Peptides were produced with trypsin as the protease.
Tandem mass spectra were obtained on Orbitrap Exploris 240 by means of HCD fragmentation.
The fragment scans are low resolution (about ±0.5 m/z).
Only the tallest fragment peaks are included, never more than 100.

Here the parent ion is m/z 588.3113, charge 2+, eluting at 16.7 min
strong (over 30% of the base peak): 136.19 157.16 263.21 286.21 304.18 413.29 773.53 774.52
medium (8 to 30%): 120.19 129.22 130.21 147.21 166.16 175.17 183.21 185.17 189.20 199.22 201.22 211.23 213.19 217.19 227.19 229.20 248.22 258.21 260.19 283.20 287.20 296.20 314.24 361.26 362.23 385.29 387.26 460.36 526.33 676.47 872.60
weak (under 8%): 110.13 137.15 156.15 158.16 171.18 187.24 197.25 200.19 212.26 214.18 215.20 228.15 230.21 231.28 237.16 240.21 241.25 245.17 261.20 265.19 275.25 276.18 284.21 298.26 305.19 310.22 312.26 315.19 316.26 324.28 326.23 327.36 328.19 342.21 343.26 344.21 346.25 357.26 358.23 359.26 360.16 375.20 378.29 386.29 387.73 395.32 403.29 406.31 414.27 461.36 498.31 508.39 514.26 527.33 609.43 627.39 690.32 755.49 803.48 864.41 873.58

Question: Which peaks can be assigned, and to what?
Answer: 147.21 is y1 +K, 248.22 is y2 +T, 361.26 is y3 +L, 460.36 is y4 +V, 676.47 is y6 +SE, 773.53 is y7 +P, 387.26 is y7(2+), 872.60 is y8 +V, 175.17 is b2 +SS, 304.18 is b3 +E, 403.29 is b4 +V, 129.22 is y1-H2O, 755.49 is y7-H2O, 157.16 is b2-H2O, 286.21 is b3-H2O, 385.29 is b4-H2O, 276.18 is a3, 386.29 is b4-H2O M+1, 461.36 is y4 M+1, 774.52 is y7 M+1, 873.58 is y8 M+1

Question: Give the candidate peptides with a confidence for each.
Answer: SSEVPSEVLTK
Confidence: 99%
Could also be: n/a

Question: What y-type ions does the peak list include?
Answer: y1, y2, y3, y4, y6, y7 and y8.